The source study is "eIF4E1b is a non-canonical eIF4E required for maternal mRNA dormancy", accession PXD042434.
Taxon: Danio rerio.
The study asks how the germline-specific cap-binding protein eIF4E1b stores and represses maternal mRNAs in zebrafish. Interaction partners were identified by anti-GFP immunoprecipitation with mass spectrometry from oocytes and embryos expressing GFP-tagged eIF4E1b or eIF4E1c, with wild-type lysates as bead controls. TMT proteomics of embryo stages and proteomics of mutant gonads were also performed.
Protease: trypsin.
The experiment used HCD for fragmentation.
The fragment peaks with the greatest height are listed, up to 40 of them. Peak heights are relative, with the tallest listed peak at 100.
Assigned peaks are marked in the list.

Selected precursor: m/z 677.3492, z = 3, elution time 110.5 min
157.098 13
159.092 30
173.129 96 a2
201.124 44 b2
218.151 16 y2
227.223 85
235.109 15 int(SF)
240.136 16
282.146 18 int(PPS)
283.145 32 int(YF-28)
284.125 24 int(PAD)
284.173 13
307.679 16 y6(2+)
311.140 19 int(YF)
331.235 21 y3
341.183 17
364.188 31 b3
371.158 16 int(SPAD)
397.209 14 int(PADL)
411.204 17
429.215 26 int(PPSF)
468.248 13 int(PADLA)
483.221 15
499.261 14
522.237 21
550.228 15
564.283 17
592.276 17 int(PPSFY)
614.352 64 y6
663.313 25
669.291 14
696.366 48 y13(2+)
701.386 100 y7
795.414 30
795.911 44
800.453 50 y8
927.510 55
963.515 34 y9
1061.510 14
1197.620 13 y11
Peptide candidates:
1) SIYFQPPSFYVSPADLAK (99%)
Modified residues: none
Molecular formula: C98H140N20O27
Mass error: +3.0 ppm
Explained intensity: 62%
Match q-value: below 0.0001
Protein: Apoptosis-inducing factor 1, mitochondrial (aifm1, A0A8M2BCB6)
Protein positions: 339-356
Observed mass: 2029.026 Da
Order not fixed by the main ion series: S1-I2, F4-Q5, S8-F9, P13-D15, A17-K18